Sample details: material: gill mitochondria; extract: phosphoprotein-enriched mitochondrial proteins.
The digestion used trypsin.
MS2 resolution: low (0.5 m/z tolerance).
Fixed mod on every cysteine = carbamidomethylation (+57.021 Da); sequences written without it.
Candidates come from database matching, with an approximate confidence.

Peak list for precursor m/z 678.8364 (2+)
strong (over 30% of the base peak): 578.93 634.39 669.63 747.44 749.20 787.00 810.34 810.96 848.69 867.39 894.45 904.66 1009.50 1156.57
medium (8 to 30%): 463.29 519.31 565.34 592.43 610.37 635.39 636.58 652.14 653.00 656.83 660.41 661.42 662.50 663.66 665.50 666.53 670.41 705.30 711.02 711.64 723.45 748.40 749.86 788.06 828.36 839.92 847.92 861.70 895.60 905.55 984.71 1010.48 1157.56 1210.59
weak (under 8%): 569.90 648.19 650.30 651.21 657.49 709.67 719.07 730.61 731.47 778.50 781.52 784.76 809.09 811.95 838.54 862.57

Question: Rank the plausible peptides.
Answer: SLFDFLDEAATK [0.99]

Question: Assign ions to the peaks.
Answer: {"463.29": "b4", "519.31": "y5", "569.90": "y10-H2O++", "578.93": "y10++", "610.37": "b5", "634.39": "y6", "669.63": "parent-H2O++", "705.30": "b6-H2O", "723.45": "b6", "747.44": "y7", "748.40": "y7 M+1", "838.54": "b7", "894.45": "y8", "895.60": "y8 M+1", "1009.50": "y9", "1010.48": "y9 M+1", "1156.57": "y10", "1157.56": "y10 M+1", "1210.59": "b11"}